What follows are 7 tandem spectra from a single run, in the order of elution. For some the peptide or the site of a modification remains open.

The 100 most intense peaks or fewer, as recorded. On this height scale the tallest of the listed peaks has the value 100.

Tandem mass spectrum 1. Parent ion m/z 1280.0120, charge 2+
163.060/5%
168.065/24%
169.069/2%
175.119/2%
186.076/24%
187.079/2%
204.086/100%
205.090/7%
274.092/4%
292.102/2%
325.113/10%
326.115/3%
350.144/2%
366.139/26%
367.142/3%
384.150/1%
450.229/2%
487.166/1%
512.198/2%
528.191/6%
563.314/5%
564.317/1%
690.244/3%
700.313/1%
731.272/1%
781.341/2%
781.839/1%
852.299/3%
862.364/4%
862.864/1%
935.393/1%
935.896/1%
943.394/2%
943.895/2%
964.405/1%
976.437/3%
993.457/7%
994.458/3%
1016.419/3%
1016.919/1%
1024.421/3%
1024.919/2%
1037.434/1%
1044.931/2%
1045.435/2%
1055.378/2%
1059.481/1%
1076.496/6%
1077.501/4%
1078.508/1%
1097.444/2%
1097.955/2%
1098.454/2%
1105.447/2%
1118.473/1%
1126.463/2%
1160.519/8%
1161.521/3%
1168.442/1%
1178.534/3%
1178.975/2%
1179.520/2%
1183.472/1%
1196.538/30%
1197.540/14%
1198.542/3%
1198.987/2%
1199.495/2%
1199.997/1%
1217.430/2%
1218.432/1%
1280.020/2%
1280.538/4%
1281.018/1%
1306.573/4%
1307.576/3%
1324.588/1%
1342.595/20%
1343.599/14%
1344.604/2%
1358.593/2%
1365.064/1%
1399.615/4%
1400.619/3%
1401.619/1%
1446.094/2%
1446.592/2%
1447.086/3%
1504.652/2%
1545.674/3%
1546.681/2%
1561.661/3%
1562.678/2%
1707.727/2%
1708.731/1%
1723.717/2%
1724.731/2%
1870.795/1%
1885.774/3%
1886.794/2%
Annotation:
m/z 168.065: HexNAc-2H2O oxonium
m/z 169.069: HexNAc-2H2O oxonium isotope
m/z 175.119: y1
m/z 186.076: HexNAc-H2O oxonium
m/z 187.079: HexNAc-H2O oxonium isotope
m/z 204.086: HexNAc oxonium
m/z 205.090: HexNAc oxonium isotope
m/z 366.139: HexHexNAc oxonium
m/z 367.142: HexHexNAc oxonium isotope
m/z 450.229: y4
m/z 512.198: HexHexNAcFuc oxonium
m/z 528.191: Hex2HexNAc oxonium
m/z 563.314: y5
m/z 564.317: y5 isotope
m/z 700.313: Y2++
m/z 781.341: Y3++
m/z 781.839: Y3++ isotope
m/z 862.364: Y4++
m/z 862.864: Y4++ isotope
m/z 943.394: Y5++
m/z 943.895: Y5++ isotope
m/z 993.457: Y0
m/z 994.458: Y0 isotope
m/z 1196.538: Y1
m/z 1197.540: Y1 isotope
m/z 1198.542: Y1 2nd isotope
m/z 1280.020: parent++
m/z 1342.595: Y1+Fuc
m/z 1343.599: Y1+Fuc isotope
m/z 1344.604: Y1+Fuc 2nd isotope
m/z 1399.615: Y2
m/z 1400.619: Y2 isotope
m/z 1401.619: Y2 2nd isotope
m/z 1545.674: Y2+Fuc
m/z 1546.681: Y2+Fuc isotope
m/z 1561.661: Y3
m/z 1723.717: Y4
m/z 1724.731: Y4 isotope
m/z 1885.774: Y5
Assignment: NNSDISSTR plus an N-glycan near 1566 Da; its composition is open
Confidence: very likely, 90%

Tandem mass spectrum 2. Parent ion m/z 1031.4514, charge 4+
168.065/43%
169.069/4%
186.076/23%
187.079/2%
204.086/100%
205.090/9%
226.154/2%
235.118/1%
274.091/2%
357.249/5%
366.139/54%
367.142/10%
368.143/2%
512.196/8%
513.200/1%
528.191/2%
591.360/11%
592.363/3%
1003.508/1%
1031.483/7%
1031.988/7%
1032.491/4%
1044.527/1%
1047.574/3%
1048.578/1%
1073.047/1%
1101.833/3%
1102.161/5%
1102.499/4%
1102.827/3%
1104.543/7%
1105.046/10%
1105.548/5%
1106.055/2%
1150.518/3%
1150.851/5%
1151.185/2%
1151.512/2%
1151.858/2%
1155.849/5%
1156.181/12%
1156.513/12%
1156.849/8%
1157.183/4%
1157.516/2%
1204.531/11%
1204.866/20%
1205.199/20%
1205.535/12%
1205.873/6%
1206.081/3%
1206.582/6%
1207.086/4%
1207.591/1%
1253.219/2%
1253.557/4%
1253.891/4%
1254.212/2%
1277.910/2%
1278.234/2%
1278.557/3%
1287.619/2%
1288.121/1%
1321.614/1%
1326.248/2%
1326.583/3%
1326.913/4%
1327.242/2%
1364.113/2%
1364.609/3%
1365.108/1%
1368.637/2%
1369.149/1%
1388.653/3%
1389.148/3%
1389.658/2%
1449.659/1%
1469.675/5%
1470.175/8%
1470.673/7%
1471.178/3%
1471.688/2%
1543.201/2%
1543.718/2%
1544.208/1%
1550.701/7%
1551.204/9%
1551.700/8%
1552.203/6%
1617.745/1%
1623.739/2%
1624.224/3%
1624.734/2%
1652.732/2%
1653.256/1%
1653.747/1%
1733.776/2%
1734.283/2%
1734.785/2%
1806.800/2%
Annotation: none made
Assignment: unassigned

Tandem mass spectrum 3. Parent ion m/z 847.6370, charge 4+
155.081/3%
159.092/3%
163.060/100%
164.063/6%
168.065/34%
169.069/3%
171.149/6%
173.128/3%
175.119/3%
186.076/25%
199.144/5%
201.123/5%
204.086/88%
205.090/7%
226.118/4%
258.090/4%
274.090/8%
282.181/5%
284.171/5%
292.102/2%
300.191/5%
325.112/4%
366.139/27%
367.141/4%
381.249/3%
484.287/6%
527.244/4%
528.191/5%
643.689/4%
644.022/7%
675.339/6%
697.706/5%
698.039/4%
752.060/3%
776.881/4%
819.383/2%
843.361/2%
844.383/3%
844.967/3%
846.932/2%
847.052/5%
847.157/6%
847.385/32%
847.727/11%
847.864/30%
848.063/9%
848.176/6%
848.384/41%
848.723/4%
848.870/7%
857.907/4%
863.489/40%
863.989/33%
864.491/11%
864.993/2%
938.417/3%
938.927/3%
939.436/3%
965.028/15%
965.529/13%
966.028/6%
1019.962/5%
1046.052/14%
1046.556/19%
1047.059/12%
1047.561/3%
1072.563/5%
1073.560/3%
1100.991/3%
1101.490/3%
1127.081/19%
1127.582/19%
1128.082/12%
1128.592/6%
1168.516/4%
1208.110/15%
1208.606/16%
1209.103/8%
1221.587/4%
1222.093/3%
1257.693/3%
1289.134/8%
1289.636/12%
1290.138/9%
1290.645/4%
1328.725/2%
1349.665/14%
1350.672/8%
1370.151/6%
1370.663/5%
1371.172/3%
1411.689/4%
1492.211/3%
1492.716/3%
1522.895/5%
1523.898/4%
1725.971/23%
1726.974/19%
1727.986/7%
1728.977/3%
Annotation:
m/z 168.065: HexNAc-2H2O oxonium
m/z 169.069: HexNAc-2H2O oxonium isotope
m/z 171.149: a2
m/z 173.128: int. VT-CO
m/z 186.076: HexNAc-H2O oxonium
m/z 199.144: b2
m/z 201.123: int. VT
m/z 204.086: HexNAc oxonium
m/z 205.090: HexNAc oxonium isotope
m/z 282.181: b3-H2O
m/z 284.171: y2
m/z 300.191: b3
m/z 366.139: HexHexNAc oxonium
m/z 367.141: HexHexNAc oxonium isotope
m/z 381.249: b4-H2O
m/z 484.287: y4
m/z 528.191: Hex2HexNAc oxonium
m/z 643.689: Y2+++
m/z 644.022: Y2+++ isotope
m/z 697.706: Y3+++
m/z 698.039: Y3+++ isotope
m/z 863.489: Y1++
m/z 863.989: Y1++ isotope
m/z 864.491: Y1++ 2nd isotope
m/z 864.993: Y1++ 3rd isotope
m/z 965.028: Y2++
m/z 965.529: Y2++ isotope
m/z 966.028: Y2++ 2nd isotope
m/z 1046.052: Y3++
m/z 1046.556: Y3++ isotope
m/z 1047.059: Y3++ 2nd isotope
m/z 1047.561: Y3++ 3rd isotope
m/z 1127.081: Y4++
m/z 1127.582: Y4++ isotope
m/z 1128.082: Y4++ 2nd isotope
m/z 1128.592: Y4++ 3rd isotope
m/z 1208.110: Y5++
m/z 1208.606: Y5++ isotope
m/z 1209.103: Y5++ 2nd isotope
m/z 1522.895: Y0
m/z 1523.898: Y0 isotope
m/z 1725.971: Y1
m/z 1726.974: Y1 isotope
m/z 1727.986: Y1 2nd isotope
m/z 1728.977: Y1 3rd isotope
Assignment: VVTVAALGTNISIHK with an N-glycan of about 1865 Da, composition not settled
Confidence: very likely, 90%

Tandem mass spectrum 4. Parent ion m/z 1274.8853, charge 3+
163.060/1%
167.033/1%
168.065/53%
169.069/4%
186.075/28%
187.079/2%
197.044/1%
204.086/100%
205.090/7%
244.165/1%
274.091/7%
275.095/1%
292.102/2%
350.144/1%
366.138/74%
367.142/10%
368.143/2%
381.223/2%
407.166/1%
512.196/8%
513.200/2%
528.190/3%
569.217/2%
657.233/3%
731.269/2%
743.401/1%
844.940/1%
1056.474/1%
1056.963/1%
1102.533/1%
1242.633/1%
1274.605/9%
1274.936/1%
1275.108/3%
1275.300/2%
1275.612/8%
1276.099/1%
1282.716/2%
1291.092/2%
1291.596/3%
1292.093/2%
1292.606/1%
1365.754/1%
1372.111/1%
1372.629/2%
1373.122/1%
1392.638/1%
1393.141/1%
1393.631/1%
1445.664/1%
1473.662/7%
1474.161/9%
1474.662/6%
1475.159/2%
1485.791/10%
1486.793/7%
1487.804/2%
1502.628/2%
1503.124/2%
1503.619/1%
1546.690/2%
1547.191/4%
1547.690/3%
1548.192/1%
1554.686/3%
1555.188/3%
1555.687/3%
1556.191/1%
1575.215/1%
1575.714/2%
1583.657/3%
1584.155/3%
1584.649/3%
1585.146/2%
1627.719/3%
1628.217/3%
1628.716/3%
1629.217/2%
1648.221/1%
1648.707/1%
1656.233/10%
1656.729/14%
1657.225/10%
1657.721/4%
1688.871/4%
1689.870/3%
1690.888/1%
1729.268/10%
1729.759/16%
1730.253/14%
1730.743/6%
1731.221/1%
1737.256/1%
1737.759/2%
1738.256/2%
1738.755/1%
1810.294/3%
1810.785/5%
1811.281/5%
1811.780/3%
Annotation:
m/z 168.065: HexNAc-2H2O oxonium
m/z 169.069: HexNAc-2H2O oxonium isotope
m/z 186.075: HexNAc-H2O oxonium
m/z 187.079: HexNAc-H2O oxonium isotope
m/z 204.086: HexNAc oxonium
m/z 205.090: HexNAc oxonium isotope
m/z 244.165: y2
m/z 366.138: HexHexNAc oxonium
m/z 367.142: HexHexNAc oxonium isotope
m/z 368.143: HexHexNAc oxonium 2nd isotope
m/z 381.223: y3
m/z 512.196: HexHexNAcFuc oxonium
m/z 513.200: HexHexNAcFuc oxonium isotope
m/z 528.190: Hex2HexNAc oxonium
m/z 743.401: Y1++
m/z 844.940: Y2++
m/z 1282.716: Y0
m/z 1485.791: Y1
m/z 1486.793: Y1 isotope
m/z 1487.804: Y1 2nd isotope
m/z 1688.871: Y2
m/z 1689.870: Y2 isotope
m/z 1690.888: Y2 2nd isotope
Assignment: AEFNITLIHPK plus an N-glycan near 2540 Da; its composition is open
Confidence: very likely, 90%

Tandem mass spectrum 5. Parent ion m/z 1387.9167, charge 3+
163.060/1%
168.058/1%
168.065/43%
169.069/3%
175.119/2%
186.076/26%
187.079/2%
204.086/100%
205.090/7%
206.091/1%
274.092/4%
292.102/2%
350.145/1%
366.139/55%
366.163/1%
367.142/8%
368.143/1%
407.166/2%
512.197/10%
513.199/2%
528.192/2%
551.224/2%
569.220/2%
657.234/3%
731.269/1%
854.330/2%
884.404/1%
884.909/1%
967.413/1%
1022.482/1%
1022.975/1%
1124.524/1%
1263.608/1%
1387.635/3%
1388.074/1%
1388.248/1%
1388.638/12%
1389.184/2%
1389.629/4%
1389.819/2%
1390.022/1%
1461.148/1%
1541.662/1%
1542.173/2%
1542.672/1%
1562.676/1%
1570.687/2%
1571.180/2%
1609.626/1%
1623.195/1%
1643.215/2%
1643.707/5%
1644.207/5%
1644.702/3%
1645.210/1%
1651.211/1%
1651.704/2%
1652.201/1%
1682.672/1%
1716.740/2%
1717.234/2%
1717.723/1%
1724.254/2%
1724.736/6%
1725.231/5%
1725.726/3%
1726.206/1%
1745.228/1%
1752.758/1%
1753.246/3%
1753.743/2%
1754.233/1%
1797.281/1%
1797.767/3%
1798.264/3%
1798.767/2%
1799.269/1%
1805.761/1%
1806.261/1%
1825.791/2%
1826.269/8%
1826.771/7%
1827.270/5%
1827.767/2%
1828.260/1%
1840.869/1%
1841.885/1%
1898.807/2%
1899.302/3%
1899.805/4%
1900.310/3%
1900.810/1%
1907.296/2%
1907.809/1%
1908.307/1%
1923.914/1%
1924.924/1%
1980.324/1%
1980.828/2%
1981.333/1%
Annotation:
m/z 168.065: HexNAc-2H2O oxonium
m/z 169.069: HexNAc-2H2O oxonium isotope
m/z 175.119: y1
m/z 186.076: HexNAc-H2O oxonium
m/z 187.079: HexNAc-H2O oxonium isotope
m/z 204.086: HexNAc oxonium
m/z 205.090: HexNAc oxonium isotope
m/z 206.091: HexNAc oxonium 2nd isotope
m/z 366.139: HexHexNAc oxonium
m/z 367.142: HexHexNAc oxonium isotope
m/z 368.143: HexHexNAc oxonium 2nd isotope
m/z 512.197: HexHexNAcFuc oxonium
m/z 513.199: HexHexNAcFuc oxonium isotope
m/z 528.192: Hex2HexNAc oxonium
m/z 551.224: y4
m/z 854.330: y7
m/z 967.413: y8
m/z 1022.482: Y1++
m/z 1022.975: Y1++ isotope
m/z 1840.869: Y0
m/z 1841.885: Y0 isotope
Assignment: YLPVNSSLLTSDC(cam)SER, glycosylated (about 2321 Da of glycan, composition uncertain)
Confidence: very likely, 90%

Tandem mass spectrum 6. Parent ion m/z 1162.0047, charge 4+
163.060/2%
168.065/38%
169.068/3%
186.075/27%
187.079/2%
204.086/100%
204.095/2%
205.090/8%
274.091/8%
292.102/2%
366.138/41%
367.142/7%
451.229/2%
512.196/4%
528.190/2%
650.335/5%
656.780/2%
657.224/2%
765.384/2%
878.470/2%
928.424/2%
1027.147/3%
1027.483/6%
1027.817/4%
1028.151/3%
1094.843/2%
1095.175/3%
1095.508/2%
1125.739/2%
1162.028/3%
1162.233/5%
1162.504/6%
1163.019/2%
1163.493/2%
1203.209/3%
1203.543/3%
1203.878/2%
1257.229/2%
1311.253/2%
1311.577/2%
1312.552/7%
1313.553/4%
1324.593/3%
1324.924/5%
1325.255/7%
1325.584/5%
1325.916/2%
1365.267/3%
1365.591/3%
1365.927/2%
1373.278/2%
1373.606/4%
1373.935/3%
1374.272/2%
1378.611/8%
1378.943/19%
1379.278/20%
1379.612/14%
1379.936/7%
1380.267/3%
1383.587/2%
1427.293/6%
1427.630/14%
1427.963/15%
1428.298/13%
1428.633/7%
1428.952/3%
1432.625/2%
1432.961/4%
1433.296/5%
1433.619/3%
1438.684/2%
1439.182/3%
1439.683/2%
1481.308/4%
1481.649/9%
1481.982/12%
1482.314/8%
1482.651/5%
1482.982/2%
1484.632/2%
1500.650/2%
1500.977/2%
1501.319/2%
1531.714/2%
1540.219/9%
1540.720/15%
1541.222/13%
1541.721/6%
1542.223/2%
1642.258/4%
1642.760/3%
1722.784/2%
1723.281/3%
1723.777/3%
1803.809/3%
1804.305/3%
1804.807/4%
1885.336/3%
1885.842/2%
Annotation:
m/z 168.065: HexNAc-2H2O oxonium
m/z 169.068: HexNAc-2H2O oxonium isotope
m/z 186.075: HexNAc-H2O oxonium
m/z 187.079: HexNAc-H2O oxonium isotope
m/z 204.086: HexNAc oxonium
m/z 205.090: HexNAc oxonium isotope
m/z 366.138: HexHexNAc oxonium
m/z 367.142: HexHexNAc oxonium isotope
m/z 451.229: b4
m/z 512.196: HexHexNAcFuc oxonium
m/z 528.190: Hex2HexNAc oxonium
m/z 650.335: y6
m/z 656.780: y12++
m/z 765.384: b8
m/z 878.470: b9
m/z 928.424: y8
m/z 1027.147: Y1+++
m/z 1027.483: Y1+++ isotope
m/z 1027.817: Y1+++ 2nd isotope
m/z 1028.151: Y1+++ 3rd isotope
m/z 1094.843: Y2+++
m/z 1095.175: Y2+++ isotope
m/z 1095.508: Y2+++ 2nd isotope
m/z 1312.552: y12
m/z 1313.553: y12 isotope
m/z 1383.587: y13
m/z 1438.684: Y0++
m/z 1439.182: Y0++ isotope
m/z 1439.683: Y0++ 2nd isotope
m/z 1484.632: y14
m/z 1540.219: Y1++
m/z 1540.720: Y1++ isotope
m/z 1541.222: Y1++ 2nd isotope
m/z 1541.721: Y1++ 3rd isotope
m/z 1722.784: Y3++
m/z 1723.281: Y3++ isotope
m/z 1723.777: Y3++ 2nd isotope
m/z 1803.809: Y4++
m/z 1804.305: Y4++ isotope
m/z 1804.807: Y4++ 2nd isotope
Assignment: AEIHGGSLINLTWTAPGDDYDHGTAHK with an N-glycan of about 1769 Da, composition not settled
Confidence: very likely, 90%

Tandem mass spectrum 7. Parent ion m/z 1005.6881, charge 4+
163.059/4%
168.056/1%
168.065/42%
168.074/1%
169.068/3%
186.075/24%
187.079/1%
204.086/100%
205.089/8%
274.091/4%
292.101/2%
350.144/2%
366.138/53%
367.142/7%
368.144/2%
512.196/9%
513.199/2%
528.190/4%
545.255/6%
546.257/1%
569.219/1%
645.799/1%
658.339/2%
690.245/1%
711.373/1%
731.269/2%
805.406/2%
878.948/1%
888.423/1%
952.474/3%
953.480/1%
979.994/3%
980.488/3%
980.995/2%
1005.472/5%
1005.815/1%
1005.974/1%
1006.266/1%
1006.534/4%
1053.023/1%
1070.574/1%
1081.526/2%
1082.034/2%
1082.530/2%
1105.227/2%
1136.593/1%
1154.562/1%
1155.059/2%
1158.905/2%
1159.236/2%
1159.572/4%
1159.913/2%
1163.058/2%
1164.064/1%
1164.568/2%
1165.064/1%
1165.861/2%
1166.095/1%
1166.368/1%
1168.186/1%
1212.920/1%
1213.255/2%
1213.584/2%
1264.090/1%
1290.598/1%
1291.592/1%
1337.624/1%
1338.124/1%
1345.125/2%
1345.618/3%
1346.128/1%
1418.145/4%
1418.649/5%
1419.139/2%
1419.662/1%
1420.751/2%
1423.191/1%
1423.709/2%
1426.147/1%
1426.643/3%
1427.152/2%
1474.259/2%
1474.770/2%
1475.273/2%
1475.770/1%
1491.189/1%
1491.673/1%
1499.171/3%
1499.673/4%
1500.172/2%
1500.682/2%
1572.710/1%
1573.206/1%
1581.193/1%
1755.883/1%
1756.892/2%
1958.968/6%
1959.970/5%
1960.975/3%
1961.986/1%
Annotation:
m/z 168.065: HexNAc-2H2O oxonium
m/z 169.068: HexNAc-2H2O oxonium isotope
m/z 186.075: HexNAc-H2O oxonium
m/z 187.079: HexNAc-H2O oxonium isotope
m/z 204.086: HexNAc oxonium
m/z 205.089: HexNAc oxonium isotope
m/z 274.091: NeuAc-H2O oxonium
m/z 292.101: NeuAc oxonium
m/z 366.138: HexHexNAc oxonium
m/z 367.142: HexHexNAc oxonium isotope
m/z 368.144: HexHexNAc oxonium 2nd isotope
m/z 512.196: HexHexNAcFuc oxonium
m/z 513.199: HexHexNAcFuc oxonium isotope
m/z 528.190: Hex2HexNAc oxonium
m/z 545.255: y5
m/z 546.257: y5 isotope
m/z 658.339: y6
m/z 805.406: y7
m/z 952.474: y8
m/z 953.480: y8 isotope
m/z 979.994: Y1++
m/z 980.488: Y1++ isotope
m/z 980.995: Y1++ 2nd isotope
m/z 1053.023: Y1+Fuc++
m/z 1081.526: b10-NH3
m/z 1082.530: b10-NH3 isotope
m/z 1136.593: y10
m/z 1755.883: Y0
m/z 1756.892: Y0 isotope
m/z 1958.968: Y1
m/z 1959.970: Y1 isotope
m/z 1960.975: Y1 2nd isotope
m/z 1961.986: Y1 3rd isotope
Assignment: YLGN(HexNAc5Hex5Fuc1NeuAc1)ATAIFFLPDEGK as its M+1 isotope
Confidence: very likely, 90%
Modified residues: an N-glycan of composition HexNAc5Hex5Fuc1NeuAc1 on N4
Share of listed intensity explained: 71%
Backbone bonds with an ion: 5 of 15

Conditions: The digest was prepared with trypsin. For these spectra the fragmentation method was HCD.